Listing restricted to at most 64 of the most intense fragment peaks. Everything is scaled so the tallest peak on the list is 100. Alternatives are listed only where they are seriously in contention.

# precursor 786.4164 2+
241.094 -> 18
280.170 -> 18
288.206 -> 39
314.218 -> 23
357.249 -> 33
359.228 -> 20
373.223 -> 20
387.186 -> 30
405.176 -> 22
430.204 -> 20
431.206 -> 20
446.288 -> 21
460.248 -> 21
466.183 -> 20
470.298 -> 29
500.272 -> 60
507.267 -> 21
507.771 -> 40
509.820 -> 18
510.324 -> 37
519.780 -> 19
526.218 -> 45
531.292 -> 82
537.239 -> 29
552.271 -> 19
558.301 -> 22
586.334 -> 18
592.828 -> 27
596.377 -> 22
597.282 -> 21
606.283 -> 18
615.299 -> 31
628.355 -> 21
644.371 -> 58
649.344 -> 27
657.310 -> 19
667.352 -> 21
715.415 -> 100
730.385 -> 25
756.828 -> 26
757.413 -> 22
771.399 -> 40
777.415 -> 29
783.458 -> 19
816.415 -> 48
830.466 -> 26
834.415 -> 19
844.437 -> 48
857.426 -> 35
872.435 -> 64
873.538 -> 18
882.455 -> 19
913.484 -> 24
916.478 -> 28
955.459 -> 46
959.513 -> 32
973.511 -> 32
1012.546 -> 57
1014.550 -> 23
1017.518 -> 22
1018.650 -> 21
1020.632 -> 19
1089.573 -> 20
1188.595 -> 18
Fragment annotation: 288.206: y2 +LR, 460.248: y4 +GD, 531.292: y5 +A, 644.371: y6 +L, 715.415: y7 +A, 844.437: y8 +E, 500.272: b5, 615.299: b6 +D, 857.426: b8 +LE, 597.282: b6-H2O, 777.415: parent-H2O++, 387.186: int(GTID)
Leading candidate: LGTIDDLEALAGDLR [very strong, 99%]
Chemical formula: C67H114N18O25 | Monoisotopic mass: 1570.8203 Da | Bonds covered: 8 of 14 | Species: Caulobacter vibrioides

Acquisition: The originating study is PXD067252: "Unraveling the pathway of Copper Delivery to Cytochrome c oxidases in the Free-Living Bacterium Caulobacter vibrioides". Source organism: Caulobacter vibrioides NA1000. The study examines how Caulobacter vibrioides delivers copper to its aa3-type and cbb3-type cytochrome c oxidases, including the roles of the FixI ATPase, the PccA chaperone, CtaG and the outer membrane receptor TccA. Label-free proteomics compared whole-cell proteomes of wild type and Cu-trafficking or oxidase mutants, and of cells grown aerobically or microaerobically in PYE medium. The sample: strain: NA1000; material: whole cells. For digestion, trypsin was used. The experiment used timsTOF Pro as its mass spectrometer.